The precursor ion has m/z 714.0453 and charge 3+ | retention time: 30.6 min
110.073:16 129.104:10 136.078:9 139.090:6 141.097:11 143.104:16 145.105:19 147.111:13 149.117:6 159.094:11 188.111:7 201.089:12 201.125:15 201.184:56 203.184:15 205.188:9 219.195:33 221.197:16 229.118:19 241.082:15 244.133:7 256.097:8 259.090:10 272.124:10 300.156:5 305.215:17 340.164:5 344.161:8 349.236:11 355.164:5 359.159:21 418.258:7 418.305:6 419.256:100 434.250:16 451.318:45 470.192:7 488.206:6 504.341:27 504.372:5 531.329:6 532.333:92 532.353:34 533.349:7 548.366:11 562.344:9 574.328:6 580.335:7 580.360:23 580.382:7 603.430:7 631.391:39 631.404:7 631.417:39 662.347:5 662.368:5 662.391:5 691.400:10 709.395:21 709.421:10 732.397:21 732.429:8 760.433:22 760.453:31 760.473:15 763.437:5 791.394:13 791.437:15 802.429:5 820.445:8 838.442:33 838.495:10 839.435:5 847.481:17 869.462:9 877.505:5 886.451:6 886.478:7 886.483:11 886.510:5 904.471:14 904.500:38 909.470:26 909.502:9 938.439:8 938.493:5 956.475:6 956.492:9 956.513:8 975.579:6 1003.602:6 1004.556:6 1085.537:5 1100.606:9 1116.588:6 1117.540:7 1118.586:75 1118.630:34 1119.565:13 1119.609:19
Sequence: [+304.2054]-NIVESGVDLAEEEK[+304.2054]
Reliability: secure, 99%
Alternative assignments: none in contention
Mods: an iTRAQ 8-plex tag on the N-terminus and an iTRAQ 8-plex tag on K14 | Calculated monoisotopic mass: 2139.1521 Da | Cleavages seen: 12 of 13 | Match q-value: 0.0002 | Protein match: Elongation factor Ts, mitochondrial (EFTS, A0A444YZQ9) | Residues: 578-591 | Measured neutral mass: 2139.114 Da | Residues the ladder does not order: V7-D8
Labelled peaks:
451.32 → y1
580.36 → y2
709.40 → y3
838.44 → y4
909.47 → y5
419.26 → b1
532.33 → b2
631.40 → b3
760.45 → b4
847.48 → b5
904.50 → b6
1118.59 → b8
562.34 → y2-H2O
691.40 → y3-H2O
820.45 → y4-H2O
1004.56 → y6-H2O
1119.57 → y7-H2O
886.48 → b6-H2O
1100.61 → b8-H2O
504.34 → a2
272.12 → GVD internal
300.16 → DLA internal
Looks chimeric with: [+304.2054]-EVEEFFVSHGTQSIAR, charge 3, m/z 714.03; its peaks: y5 574.33, b3 662.37, y7 732.40, y9 956.49, b6 1085.54

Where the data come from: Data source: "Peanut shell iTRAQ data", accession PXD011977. Sample organism: Arachis hypogaea. Sample details: run type: fraction series; material: shell; extract: high-pH reversed-phase peptide fraction; itraq channels: mixed treatment conditions. For digestion, trypsin was used. The measurements were made on TripleTOF 5600.